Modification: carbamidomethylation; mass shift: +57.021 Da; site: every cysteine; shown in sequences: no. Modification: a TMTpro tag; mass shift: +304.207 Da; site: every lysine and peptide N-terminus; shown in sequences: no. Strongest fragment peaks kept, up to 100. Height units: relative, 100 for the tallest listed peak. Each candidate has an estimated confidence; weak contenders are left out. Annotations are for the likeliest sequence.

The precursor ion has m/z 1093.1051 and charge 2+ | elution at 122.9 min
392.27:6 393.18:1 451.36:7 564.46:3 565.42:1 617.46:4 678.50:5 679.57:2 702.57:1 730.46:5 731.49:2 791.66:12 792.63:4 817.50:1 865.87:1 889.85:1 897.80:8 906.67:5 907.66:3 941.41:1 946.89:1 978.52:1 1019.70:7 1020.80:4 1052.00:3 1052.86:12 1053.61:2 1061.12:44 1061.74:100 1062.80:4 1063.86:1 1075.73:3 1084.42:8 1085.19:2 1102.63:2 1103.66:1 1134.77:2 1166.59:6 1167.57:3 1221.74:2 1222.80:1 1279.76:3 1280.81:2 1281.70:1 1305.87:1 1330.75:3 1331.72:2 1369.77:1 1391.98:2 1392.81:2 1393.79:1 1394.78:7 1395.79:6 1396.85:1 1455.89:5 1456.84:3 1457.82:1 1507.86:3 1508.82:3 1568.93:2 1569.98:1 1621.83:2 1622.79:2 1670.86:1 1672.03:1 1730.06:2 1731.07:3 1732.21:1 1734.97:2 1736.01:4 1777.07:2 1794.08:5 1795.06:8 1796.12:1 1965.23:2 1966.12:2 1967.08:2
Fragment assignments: 451.36 y(1) +K, 564.46 y(2) +L, 678.50 y(3) +N, 791.66 y(4) +L, 906.67 y(5) +D, 1019.70 y(6) +I, 1455.89 y(10), 1794.08 y(13) +PQI, 897.80 y(13)++, 392.27 b(1) +S, 617.46 b(3) +PQ, 730.46 b(4) +I, 1166.59 b(8), 1279.76 b(9) +I, 1394.78 b(10) +D, 1507.86 b(11) +L, 1621.83 b(12) +N, 1734.97 b(13) +L, 1084.42 prec-H2O++, 393.18 b(1) isotope, 565.42 y(2) isotope, 679.57 y(3) isotope, 731.49 b(4) isotope, 792.63 y(4) isotope, 907.66 y(5) isotope, 1020.80 y(6) isotope, 1167.57 b(8) isotope, 1280.81 b(9) isotope, 1395.79 b(10) isotope, 1456.84 y(10) isotope, 1508.82 b(11) isotope, 1622.79 b(12) isotope
Possible identities:
1. SPQISM[Oxidation]SDIDLNLK, probability 0.99
Monoisotopic mass: 2184.1957 Da; Backbone bonds with an ion: 9 of 13; From protein: Neuroblast differentiation-associated protein AHNAK (AHNAK, Q09666)

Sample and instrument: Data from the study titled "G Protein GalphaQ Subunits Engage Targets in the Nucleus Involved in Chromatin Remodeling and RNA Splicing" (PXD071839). Sample source (organism): Homo sapiens. Biotin labeling (500 µM, 1 h), streptavidin pulldown, on-bead trypsin digestion, TMT10plex labeling, high-pH reversed-phase fractionation into 8 fractions; nano-LC C18 on Orbitrap Fusion with multinotch SPS-MS3; Proteome Discoverer 2.4. Proteins were proteolysed with trypsin. Instrument: Orbitrap Fusion; fragmentation: CID. Fragments were measured at unit resolution, so match them within 0.5 m/z.